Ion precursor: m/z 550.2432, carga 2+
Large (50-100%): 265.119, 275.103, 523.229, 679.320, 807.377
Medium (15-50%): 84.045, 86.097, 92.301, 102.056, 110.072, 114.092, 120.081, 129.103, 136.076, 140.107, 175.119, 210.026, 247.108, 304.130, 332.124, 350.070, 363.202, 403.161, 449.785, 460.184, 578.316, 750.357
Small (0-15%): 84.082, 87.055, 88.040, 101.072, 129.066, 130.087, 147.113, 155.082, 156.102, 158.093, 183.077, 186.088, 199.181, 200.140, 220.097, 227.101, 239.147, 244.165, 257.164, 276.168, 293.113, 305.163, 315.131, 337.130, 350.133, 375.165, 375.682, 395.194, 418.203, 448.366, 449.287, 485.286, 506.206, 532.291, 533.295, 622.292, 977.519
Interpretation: EYGAGVC[Carbamidomethyl]STR
Match confidence: strong
Modified residues: carbamidomethylation on C7 | Formula: C44H70N14O17S | Mass error: -4.1 ppm | Matched intensity: 57% | Bond coverage: 8 of 9 | Measured neutral mass: 1098.472 Da | Order not fixed by the main ion series: E1-Y2
Peaks accounted for:
- imm. E-H2O, 84.045
- int GA-CO, 101.072
- a1, 102.056
- int GA, 129.066
- imm. Y, 136.076
- y1-NH3, 158.093
- y1, 175.119
- int GAG, 186.088
- a2, 265.119
- b2-H2O, 275.103
- y2, 276.168
- b2, 293.113
- b3-H2O, 332.124
- b3, 350.133
- y3, 363.202
- y7 2+, 375.682
- b4-H2O, 403.161
- b5-H2O, 460.184
- y4-NH3, 506.206
- y4, 523.229
- y5, 622.292
- y6, 679.320
- y7, 750.357
- y8, 807.377

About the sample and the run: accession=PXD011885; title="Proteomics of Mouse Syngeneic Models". The origin of the sample is Mus musculus. The sample: strain: MC38; tumor type: colorectal cancer; extract: membrane-enriched fraction. enzyme=trypsin. The measurements used Q Exactive as the mass spectrometer and HCD for fragmentation.